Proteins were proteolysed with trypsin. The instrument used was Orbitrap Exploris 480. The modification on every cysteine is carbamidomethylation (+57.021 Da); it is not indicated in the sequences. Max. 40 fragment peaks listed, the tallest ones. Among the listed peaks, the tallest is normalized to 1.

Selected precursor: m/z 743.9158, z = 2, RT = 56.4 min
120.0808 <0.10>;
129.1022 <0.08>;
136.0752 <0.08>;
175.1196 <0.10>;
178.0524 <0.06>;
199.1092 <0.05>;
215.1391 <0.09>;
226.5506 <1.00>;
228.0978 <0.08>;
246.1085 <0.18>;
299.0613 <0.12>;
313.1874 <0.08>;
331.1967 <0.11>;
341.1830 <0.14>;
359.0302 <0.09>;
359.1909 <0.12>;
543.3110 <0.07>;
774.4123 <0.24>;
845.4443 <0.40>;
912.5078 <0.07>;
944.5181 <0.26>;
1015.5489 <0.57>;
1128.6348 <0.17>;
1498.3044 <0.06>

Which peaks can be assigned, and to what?
175.1196 (y1), 774.4123 (y7), 845.4443 (y8), 944.5181 (y9), 1015.5489 (y10), 1128.6348 (y11), 246.1085 (b3), 359.1909 (b4), 543.3110 (b6), 228.0978 (b3-H2O), 341.1830 (b4-H2O), 331.1967 (a4), 215.1391 (internal TL)

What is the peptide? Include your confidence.
1) SGTLIAVASQEGVVR, very high, 99%

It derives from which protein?
DNA repair protein RAD14 (FOMPIDRAFT_1037156, S8E6W2, Fomitopsis schrenkii), residues 594 to 608.

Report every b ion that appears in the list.
b3, b4 and b6.

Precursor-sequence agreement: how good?
Using the theoretical m/z of 743.9148, one obtains an error of +1.3 ppm.